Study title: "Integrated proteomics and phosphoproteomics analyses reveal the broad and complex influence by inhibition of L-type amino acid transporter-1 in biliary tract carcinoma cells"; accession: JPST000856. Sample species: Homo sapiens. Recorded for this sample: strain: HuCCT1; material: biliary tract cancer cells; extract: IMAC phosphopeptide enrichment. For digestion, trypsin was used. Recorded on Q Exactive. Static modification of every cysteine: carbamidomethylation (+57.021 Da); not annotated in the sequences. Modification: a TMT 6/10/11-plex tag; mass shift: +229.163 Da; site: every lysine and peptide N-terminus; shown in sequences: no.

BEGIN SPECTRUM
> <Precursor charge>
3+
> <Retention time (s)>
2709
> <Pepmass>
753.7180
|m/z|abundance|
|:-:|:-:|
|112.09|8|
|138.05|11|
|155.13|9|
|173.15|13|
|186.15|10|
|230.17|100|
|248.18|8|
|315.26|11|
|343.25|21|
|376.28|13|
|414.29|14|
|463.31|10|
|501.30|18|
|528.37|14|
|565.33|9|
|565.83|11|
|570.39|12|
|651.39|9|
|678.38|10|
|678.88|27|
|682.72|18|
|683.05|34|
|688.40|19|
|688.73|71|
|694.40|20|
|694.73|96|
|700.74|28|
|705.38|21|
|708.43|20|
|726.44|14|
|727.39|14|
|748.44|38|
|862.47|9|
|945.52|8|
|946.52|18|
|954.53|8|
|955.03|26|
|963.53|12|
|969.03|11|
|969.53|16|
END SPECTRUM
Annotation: y1 376.28, y2 463.31, y4 651.39, y5 748.44, y7++ 501.30, y8++ 565.33, y10++ 678.38, b1 343.25, b2 414.29, b3 570.39, a1 315.26, immonium R-NH3 112.09, intact tag 230.17, y8++ isotope 565.83
First choice: LARS(+79.97)S(+79.97)PEQPRPSTSK (0.99)
Monoisotopic mass: 2258.1227 Da
Precursor error: +4.2 ppm
Explained intensity: 34%
Backbone bonds with an ion: 10 of 14
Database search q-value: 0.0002
Order not shown by the fragments: P6-E7, P9-R10, S12-T13